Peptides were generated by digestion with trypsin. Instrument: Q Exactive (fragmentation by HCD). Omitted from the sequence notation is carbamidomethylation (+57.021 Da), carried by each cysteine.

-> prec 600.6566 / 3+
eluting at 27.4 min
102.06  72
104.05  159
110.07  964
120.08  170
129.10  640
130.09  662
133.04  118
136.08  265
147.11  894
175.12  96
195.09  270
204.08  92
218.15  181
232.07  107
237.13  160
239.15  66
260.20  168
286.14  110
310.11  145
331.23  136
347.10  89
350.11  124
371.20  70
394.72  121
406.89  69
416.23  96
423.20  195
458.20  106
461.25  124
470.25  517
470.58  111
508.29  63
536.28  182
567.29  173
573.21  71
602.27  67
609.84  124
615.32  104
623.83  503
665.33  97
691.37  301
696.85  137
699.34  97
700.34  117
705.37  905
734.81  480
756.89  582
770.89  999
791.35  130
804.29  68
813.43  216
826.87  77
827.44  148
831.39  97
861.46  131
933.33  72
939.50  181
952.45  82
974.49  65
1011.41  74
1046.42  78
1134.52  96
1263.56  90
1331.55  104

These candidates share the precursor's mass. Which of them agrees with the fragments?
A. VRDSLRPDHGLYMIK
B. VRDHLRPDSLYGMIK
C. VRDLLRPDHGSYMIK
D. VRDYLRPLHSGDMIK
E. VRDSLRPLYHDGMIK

Final answer: A, VRDSLRPDHGLYMIK.

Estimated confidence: near certain
Peak labels:
104.05,immonium M
110.07,immonium H
120.08,b2-NH3 2+
129.10,y1-H2O
130.09,y1-NH3
136.08,immonium Y
147.11,y1
195.09,internal-HG
239.15,b2-NH3
260.20,y2
310.11,internal-DHG
371.20,b3
423.20,internal-DHGL
461.25,b8-H2O 2+
470.25,b8 2+
567.29,b10 2+
615.32,y10 2+
623.83,b11 2+
696.85,b12-NH3 2+
705.37,b12 2+
770.89,b13 2+
861.46,y7
939.50,b8